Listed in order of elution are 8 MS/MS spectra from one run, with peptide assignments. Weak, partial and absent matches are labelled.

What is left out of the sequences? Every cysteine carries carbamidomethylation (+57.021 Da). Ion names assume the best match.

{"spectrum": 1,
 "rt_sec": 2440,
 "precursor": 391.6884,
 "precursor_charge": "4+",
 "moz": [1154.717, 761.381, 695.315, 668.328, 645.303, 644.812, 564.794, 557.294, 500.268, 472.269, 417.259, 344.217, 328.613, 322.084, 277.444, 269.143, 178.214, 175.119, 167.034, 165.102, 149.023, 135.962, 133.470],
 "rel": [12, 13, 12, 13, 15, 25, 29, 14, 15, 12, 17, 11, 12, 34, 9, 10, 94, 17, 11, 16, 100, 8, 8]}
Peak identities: 175.12 y1; 417.26 y2; 500.27 y7++; 564.79 y8++; 644.81 y9++; 695.32 b11++
Top candidate: GAFCEVRPDDK[GG]R
Certainty: very likely

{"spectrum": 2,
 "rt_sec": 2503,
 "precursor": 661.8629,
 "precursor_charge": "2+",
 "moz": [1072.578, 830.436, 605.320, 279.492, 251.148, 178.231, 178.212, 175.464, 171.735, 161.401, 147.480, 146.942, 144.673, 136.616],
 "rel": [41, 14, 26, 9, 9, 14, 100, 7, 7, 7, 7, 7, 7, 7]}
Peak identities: 251.15 b2; 605.32 y9++; 830.44 y7; 1072.58 y8
Top candidate: IHK[GG]ELNDLAR
Certainty: very likely

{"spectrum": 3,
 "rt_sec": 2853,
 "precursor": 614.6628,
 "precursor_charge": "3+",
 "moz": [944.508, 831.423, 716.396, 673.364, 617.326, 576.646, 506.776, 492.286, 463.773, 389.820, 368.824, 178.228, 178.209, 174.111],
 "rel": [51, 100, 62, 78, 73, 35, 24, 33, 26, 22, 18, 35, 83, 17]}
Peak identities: 617.33 y6; 716.40 y7; 831.42 y8; 944.51 y9
Top candidate: KGAAVDGGK[GG]LDVGNAEVK
Certainty: toss-up
Also possible: K[GG]GAAVDGGKLDVGNAEVK (long shot)

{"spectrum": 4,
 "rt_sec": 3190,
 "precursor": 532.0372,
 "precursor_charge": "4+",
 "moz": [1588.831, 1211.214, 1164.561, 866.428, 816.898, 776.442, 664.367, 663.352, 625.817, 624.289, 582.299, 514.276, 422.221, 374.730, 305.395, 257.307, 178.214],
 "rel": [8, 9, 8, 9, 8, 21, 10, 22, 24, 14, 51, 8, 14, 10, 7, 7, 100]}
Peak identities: 422.22 y4; 582.30 y10++; 624.29 y6; 625.82 y11++; 663.35 b7; 776.44 b8; 866.43 y7
Top candidate: LNHVAAGLVSPSLK[GG]SDTSSK
Certainty: very likely

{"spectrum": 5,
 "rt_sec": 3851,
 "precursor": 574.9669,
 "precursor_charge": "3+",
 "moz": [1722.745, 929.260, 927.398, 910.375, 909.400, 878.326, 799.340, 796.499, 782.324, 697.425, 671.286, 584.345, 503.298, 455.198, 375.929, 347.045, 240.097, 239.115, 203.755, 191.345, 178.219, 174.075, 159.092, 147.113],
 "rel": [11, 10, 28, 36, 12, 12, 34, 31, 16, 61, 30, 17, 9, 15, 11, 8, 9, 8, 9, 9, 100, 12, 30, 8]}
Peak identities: 147.11 y1; 455.20 y7-H2O++; 584.35 b4; 671.29 y5; 697.43 b5; 782.32 y6-NH3; 796.50 b6; 799.34 y6; 909.40 y7-H2O; 910.38 y7-NH3; 927.40 y7
Top candidate: K[GG]LLDLVQQSCNYK
Certainty: near certain

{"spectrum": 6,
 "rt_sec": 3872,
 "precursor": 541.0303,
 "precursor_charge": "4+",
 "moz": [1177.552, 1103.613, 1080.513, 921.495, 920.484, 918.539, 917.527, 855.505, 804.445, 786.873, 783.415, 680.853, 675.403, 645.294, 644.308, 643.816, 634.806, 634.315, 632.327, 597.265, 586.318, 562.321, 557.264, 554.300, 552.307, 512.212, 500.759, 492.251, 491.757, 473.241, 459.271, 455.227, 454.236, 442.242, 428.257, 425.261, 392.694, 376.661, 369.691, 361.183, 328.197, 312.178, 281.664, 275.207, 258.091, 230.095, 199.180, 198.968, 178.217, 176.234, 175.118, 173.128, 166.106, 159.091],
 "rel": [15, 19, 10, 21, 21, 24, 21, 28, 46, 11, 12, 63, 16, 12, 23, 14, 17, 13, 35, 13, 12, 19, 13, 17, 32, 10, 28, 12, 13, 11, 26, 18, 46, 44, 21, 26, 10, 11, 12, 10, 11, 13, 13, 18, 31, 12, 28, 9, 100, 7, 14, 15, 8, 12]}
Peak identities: 159.09 immonium W; 175.12 y1; 281.66 y4++; 312.18 y2; 392.69 b6-NH3++; 425.26 y3; 454.24 y10+++; 459.27 y7++; 552.31 y8++; 554.30 b4-NH3; 562.32 y4; 586.32 int. IK[GG]ET; 632.33 y9++; 675.40 y5; 680.85 y10++; 783.42 b6-H2O; 804.45 y6; 917.53 y7; 918.54 y7 isotope; 1103.61 y8
Top candidate: QSIK[GG]ETPCWIEIHLHR
Certainty: near certain

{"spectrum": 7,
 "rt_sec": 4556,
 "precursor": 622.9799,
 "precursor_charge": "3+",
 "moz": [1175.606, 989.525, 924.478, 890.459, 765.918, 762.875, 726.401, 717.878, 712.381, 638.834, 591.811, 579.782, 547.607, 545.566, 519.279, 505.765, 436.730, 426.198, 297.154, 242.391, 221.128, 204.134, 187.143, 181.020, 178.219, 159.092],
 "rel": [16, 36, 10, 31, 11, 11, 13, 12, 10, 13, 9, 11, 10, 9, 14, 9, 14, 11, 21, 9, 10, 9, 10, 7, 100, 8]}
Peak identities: 159.09 immonium W; 204.13 y2; 426.20 b5-H2O; 436.73 y7-H2O++; 519.28 y5; 579.78 y9-NH3++; 638.83 y10++; 762.88 y12++; 890.46 y7; 989.53 y8; 1175.61 y9
Top candidate: EGGVTFTWVEK[GG]DISGK
Certainty: very likely

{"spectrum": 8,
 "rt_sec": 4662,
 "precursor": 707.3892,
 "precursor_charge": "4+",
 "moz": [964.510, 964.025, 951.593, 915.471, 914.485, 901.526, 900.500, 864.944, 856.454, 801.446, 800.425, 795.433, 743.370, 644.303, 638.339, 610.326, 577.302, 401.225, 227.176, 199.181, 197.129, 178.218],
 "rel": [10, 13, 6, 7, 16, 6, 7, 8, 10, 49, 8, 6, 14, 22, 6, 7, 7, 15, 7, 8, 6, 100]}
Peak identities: 197.13 b2; 401.23 y7++; 638.34 b10++; 795.43 b7; 801.45 y7; 864.94 b15++; 900.50 y8; 914.49 b16++; 964.03 b17++
Top candidate: VPQIEVETHK[GG]VAAPDVVVPTLDTVR
Certainty: very likely

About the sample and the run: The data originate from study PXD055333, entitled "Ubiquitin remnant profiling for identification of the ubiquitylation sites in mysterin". Sampled organism(s): Homo sapiens. Conditions of this sample: strain: HEK293T; material: cells; extract: K-ε-GG ubiquitin remnant peptide enrichment. Protease used: trypsin. Acquisition: HCD on Orbitrap Fusion Lumos.